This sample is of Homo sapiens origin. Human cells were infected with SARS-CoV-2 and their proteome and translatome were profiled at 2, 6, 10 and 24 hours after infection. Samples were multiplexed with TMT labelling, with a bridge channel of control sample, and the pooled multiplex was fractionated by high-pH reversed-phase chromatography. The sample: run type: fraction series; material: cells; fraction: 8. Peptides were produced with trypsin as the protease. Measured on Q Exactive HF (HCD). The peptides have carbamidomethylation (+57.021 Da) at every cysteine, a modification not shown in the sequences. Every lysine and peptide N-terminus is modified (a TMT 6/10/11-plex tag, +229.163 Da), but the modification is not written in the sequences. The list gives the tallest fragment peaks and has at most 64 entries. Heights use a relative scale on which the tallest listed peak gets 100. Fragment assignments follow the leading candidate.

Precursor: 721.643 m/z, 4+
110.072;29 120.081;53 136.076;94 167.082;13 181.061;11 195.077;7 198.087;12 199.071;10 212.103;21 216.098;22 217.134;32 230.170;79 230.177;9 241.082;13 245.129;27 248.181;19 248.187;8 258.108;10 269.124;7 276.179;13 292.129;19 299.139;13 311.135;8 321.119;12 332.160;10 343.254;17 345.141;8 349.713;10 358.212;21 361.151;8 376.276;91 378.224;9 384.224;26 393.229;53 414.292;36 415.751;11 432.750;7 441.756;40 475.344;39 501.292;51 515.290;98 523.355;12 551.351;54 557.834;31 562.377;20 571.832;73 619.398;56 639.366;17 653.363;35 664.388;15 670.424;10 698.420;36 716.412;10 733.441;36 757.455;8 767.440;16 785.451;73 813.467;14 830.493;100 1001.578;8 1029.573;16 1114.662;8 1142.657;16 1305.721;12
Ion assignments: 110.072 imm H | 120.081 imm F | 136.076 imm Y | 198.087 internal-QS-H2O | 212.103 internal-PN | 216.098 internal-QS | 217.134 internal-PF-CO | 230.170 whole tag | 245.129 internal-PF | 258.108 internal-QE | 269.124 internal-PNG | 276.179 b(3)^2 | 292.129 internal-YQ | 332.160 internal-FSP | 343.254 b(1) | 345.141 internal-SQE | 349.713 b(4)^2 | 358.212 internal-PFL | 376.276 y(1) | 384.224 b(5)-H2O^2 | 393.229 b(5)^2 | 414.292 b(2) | 415.751 y(6)^2 | 432.750 b(6)-H2O^2 | 441.756 b(6)^2 | 475.344 y(2) | 515.290 b(7)^2 | 523.355 a(3) | 551.351 b(3) | 562.377 y(3) | 571.832 b(8)^2 | 619.398 y(4) | 653.363 b(9)^2 | 670.424 a(4) | 698.420 b(4) | 716.412 y(5)-NH3 | 733.441 y(5) | 757.455 a(5) | 767.440 b(5)-H2O | 785.451 b(5) | 813.467 y(6)-NH3 | 830.493 y(6) | 1001.578 a(7) | 1029.573 b(7) | 1114.662 a(8) | 1142.657 b(8) | 1305.721 b(9)
Hits:
  LAHFSPFLYYQSQELPNGSVK (99%)
Modified residues: only the fixed ones; Formula: C130[13C]8H205N29[15N]2O36; Calculated monoisotopic mass: 2882.5373 Da; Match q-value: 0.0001; Precursor neutral mass: 2882.543 Da; Stretches of unproven order: Y10-L15